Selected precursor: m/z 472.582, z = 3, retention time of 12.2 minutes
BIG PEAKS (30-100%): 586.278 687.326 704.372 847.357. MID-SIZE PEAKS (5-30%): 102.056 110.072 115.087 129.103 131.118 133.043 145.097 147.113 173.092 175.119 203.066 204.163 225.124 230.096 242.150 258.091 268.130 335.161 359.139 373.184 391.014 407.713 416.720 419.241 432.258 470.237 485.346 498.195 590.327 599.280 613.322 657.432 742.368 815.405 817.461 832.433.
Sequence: RTDPEC[Carbamidomethyl]TAPIKK
Reliability: 90%
Chemical formula: C59H102N18O20S
Calculated monoisotopic mass: 1414.7238 Da
Bonds covered: 6 of 11
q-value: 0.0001
Protein: Cap-specific mRNA (nucleoside-2'-O-)-methyltransferase 1 (CMTR1, Q8N1G2)
Species: Homo sapiens
Peak labels:
mz,ion
102.056,E immonium
129.103,y1-H2O
133.043,C(cam) immonium
147.113,y1
373.184,b3
470.237,b4
485.346,y4
599.280,b5
657.432,y6
817.461,y7

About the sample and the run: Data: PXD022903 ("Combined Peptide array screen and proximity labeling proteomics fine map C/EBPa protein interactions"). Derived from Homo sapiens. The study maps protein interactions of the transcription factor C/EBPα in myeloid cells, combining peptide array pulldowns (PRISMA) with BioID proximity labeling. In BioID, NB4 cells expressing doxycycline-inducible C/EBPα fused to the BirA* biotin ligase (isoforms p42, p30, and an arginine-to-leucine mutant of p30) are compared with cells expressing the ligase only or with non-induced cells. Recorded for this sample: strain: NB4; material: cells; genotype: BirA* ligase only (control); extract: neutravidin pulldown of biotinylated proteins; method: BioID, label-free DDA, Q Exactive HF-X. Protease for the digest: trypsin. Fragmentation used: HCD.